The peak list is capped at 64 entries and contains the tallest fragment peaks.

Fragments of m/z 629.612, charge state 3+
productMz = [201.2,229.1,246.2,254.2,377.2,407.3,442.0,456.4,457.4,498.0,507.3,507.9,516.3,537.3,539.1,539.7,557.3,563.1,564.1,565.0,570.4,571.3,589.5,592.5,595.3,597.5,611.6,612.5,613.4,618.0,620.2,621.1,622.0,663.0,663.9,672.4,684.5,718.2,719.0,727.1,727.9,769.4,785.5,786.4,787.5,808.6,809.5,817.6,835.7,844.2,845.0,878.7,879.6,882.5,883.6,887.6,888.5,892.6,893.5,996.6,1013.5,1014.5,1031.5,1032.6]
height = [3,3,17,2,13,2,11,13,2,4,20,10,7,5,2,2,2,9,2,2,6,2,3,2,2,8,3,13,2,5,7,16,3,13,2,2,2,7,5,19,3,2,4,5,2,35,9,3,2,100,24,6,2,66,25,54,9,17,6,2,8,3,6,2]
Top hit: LSAYQMYDQSEHESAK 0.98
Modified residues: none
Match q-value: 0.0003
Annotated peaks:
| m/z | ion |
|---|---|
| 254.2 | b3-H2O |
| 563.1 | b5 or y14^3+ |
| 597.5 | y10^2+ |
| 663.0 | y11^2+ |
| 727.1 | y12^2+ |
| 808.6 | y13^2+ |
| 844.2 | y14^2+ |
| 887.6 | y15^2+ |

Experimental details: The study's record names Bathymodiolus thermophilus and Bathymodiolus azoricus. Recorded for this sample: material: gill tissue. Enzyme used for proteolysis: trypsin. Low-resolution MS/MS; allow 0.5 m/z on fragment masses.